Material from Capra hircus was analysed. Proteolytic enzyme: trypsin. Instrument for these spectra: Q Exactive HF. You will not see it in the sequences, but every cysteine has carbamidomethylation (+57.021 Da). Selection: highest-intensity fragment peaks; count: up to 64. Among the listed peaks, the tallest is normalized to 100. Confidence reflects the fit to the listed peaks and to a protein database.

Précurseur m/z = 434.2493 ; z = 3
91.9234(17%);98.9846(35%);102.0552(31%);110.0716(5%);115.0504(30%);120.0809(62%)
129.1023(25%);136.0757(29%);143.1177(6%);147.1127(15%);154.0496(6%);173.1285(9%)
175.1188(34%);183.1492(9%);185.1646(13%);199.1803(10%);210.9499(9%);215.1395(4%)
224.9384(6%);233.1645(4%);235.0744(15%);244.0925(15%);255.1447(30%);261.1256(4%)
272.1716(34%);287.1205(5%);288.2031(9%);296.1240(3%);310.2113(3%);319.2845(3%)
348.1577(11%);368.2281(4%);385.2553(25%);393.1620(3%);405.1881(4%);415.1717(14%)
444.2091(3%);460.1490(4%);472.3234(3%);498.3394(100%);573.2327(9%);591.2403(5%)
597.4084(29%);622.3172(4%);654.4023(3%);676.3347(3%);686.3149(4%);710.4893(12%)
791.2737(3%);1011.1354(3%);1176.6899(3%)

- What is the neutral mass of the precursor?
  Mass (neutral) 1299.726 Da, computed as (m/z − 1.00728) × 3.

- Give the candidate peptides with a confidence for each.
  #1 GGELSM[Oxidation]LVLLPR (confidence 99%)

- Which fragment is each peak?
  102.0552 immonium E, 115.0504 b2, 175.1188 y1, 235.0744 int(SM[Oxidation]), 244.0925 b3, 255.1447 y2-NH3, 261.1256 int(M[Oxidation]L), 272.1716 y2, 348.1577 int(LSM[Oxidation]), 368.2281 y3-NH3, 385.2553 y3, 444.2091 b5, 498.3394 y4, 573.2327 b6-H2O, 591.2403 b6, 597.4084 y5, 686.3149 b7-H2O, 710.4893 y6

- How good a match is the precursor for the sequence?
  The calculated m/z comes out at 434.2480, for an error of +3.1 ppm.